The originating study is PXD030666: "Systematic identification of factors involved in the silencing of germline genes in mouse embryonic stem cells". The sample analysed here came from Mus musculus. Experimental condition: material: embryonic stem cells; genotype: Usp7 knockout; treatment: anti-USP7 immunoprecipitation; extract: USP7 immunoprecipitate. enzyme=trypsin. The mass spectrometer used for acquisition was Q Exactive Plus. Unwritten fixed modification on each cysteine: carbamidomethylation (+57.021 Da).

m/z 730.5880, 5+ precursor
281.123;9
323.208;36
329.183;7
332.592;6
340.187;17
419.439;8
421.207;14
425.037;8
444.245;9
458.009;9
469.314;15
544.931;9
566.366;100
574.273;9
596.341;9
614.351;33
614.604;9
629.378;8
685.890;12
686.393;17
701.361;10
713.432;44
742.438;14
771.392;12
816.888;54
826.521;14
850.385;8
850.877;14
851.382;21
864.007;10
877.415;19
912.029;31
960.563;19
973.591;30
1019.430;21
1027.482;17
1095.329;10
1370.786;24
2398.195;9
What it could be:
1) VDKTVAPSTCSKPTCPPPELLGGPSVFIFPPKPK 90%
Mods: only the fixed ones
Theoretical neutral mass: 3647.9095 Da
Mass error: -1.6 ppm
Share of listed intensity explained: 69%
Observed mass: 3647.904 Da
Ion assignments:
  469.31 y4+
  566.37 y5+
  713.43 y6+
  826.52 y7+
  973.59 y8+
  1370.79 y13+
  685.89 y13++
  742.44 y14++
  912.03 y17++
  960.56 y18++
  444.25 b4+
  614.35 b6+
  816.89 b15++
  544.93 b15+++
  596.34 b6-H2O+
  323.21 internal PPK
  340.19 internal PEL
  421.21 internal PPPE
  686.39 y13++ isotope